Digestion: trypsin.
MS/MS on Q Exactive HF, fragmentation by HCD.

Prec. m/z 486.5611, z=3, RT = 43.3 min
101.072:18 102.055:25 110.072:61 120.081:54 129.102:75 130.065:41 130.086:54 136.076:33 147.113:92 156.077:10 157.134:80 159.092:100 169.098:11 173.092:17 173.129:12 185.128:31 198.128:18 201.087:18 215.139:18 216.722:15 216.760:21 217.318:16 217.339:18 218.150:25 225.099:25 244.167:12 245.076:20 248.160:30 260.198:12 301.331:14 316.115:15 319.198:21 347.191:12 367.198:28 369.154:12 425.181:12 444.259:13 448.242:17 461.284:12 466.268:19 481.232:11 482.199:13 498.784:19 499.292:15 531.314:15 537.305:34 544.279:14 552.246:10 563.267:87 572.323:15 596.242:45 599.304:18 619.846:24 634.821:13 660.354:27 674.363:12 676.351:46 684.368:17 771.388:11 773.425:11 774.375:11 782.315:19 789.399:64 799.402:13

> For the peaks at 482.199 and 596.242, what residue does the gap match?
They sit 114.043 apart, and that matches asparagine (N) (residue mass 114.043).

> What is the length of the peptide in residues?
13 residues in total.

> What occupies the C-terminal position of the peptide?
K, that is, lysine.

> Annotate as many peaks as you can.
147.113	y1
248.160	y2
319.198	y3
448.242	y4
563.267	y5
676.351	y6
225.099	b2
425.181	b4
482.199	b5
596.242	b6
782.315	b7
129.102	y1-H2O
130.086	y1-NH3
316.115	internal-DEA
102.055	imm(E)
110.072	imm(H)
159.092	imm(W)

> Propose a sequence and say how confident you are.
1) HSAEGNWIDEATK 0.99

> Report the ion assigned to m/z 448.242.
Ion y4 is the peak at m/z 448.242: the last 4 residues (EATK), charge 1+.

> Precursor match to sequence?
m/z (calc) = 486.5600; error = +2.2 ppm.

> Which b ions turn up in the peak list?
b2, b4, b5, b6 and b7.

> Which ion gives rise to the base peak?
The m/z 159.092 peak is imm(W), meaning the immonium ion of tryptophan.